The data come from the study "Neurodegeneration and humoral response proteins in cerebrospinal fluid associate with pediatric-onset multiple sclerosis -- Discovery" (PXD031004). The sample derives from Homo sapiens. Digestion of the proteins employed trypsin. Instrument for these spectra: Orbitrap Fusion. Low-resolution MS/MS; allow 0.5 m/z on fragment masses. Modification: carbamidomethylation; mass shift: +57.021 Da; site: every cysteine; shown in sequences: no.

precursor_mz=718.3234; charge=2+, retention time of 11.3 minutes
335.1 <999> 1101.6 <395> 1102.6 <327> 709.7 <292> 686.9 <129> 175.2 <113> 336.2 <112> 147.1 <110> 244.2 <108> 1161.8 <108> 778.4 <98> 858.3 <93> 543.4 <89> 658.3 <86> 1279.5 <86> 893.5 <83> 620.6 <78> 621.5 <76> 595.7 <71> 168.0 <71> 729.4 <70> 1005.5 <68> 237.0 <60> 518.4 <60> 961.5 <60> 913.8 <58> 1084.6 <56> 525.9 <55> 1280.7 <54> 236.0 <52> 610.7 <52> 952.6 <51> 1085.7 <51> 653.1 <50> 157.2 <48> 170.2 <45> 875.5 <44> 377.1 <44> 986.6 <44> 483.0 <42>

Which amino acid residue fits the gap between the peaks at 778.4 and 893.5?
The gap amounts to 115.1; the matching residue is aspartate (D) at residue mass 115.0.

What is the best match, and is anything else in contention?
RAWEDAEKDCR
How sure: 0.99

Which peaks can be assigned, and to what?
mz,ion
175.2,y1
335.1,y2
778.4,y6
893.5,y7
1279.5,y10
543.4,b4
658.3,b5
729.4,b6
858.3,b7
986.6,b8
1101.6,b9
157.2,y1-H2O
875.5,y7-H2O
1005.5,y8-NH3
1084.6,b9-NH3
1102.6,b9 iso1